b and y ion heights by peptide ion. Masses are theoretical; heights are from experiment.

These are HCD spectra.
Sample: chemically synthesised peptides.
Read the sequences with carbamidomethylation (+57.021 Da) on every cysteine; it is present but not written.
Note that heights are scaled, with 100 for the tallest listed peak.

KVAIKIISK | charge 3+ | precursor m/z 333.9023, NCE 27
147.1128 42 y1
174.1181 2 y3^2
228.1707 4 b2
230.6601 18 y4^2
234.1448 100 y2
294.7076 9 y5^2
299.2078 11 b3
327.2391 5 b6^2
347.2289 96 y3
351.2496 13 y6^2
386.7682 42 y7^2
412.2918 29 b4
436.3024 62 y8^2
460.3130 55 y4
540.3868 20 b5
588.4079 42 y5
653.4709 4 b6
701.4920 18 y6
772.5291 15 y7

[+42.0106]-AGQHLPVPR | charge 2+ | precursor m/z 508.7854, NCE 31
171.0764 3 b2
175.1190 6 y1
272.1717 13 y2
299.1350 2 b3
359.7216 13 y6^2
371.2401 2 y3
436.1939 43 b4
452.2616 8 y8^2
468.2929 100 y4
549.2780 19 b5
581.3770 33 y5
646.3307 1 b6
718.4359 26 y6
745.3992 6 b7
846.4944 1 y7
903.5159 2 y8

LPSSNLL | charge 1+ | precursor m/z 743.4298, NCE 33
211.1441 34 b2
245.1860 8 y2
298.1761 30 b3
385.2082 13 b4
499.2511 100 b5
612.3351 49 b6
630.3457 61 y6